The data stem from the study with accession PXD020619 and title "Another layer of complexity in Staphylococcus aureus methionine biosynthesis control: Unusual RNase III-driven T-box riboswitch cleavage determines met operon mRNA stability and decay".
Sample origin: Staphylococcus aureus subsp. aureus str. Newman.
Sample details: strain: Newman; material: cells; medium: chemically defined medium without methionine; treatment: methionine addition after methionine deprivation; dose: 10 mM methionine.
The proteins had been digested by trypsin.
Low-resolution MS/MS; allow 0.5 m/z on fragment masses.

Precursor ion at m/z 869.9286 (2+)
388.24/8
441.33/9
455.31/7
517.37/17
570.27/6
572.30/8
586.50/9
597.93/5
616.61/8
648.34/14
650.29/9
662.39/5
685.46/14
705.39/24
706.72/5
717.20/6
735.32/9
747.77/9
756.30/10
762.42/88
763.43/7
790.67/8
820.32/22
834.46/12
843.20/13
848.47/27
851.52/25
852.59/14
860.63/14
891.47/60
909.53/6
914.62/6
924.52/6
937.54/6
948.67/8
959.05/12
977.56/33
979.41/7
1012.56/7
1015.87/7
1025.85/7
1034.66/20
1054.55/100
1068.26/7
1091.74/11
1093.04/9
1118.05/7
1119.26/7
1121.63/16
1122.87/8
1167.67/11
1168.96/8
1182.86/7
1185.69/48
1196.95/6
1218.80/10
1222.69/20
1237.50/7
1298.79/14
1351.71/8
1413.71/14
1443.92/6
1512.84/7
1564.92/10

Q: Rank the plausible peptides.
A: LIVDLMYEGGMENVR
Confidence in the match: 0.99

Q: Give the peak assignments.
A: 388.24 (y3) | 441.33 (b4) | 517.37 (y4) | 648.34 (y5) | 685.46 (b6) | 705.39 (y6) | 762.42 (y7) | 763.43 (y7 iso1) | 848.47 (b7) | 891.47 (y8) | 977.56 (b8) | 1034.66 (b9) | 1054.55 (y9) | 1091.74 (b10) | 1167.67 (y10-H2O) | 1185.69 (y10) | 1222.69 (b11) | 1298.79 (y11) | 1351.71 (b12) | 1413.71 (y12) | 1512.84 (y13) | 1564.92 (b14)

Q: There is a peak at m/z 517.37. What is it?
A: The peak at m/z 517.37 is y4: the last 4 residues (ENVR), charge 1+.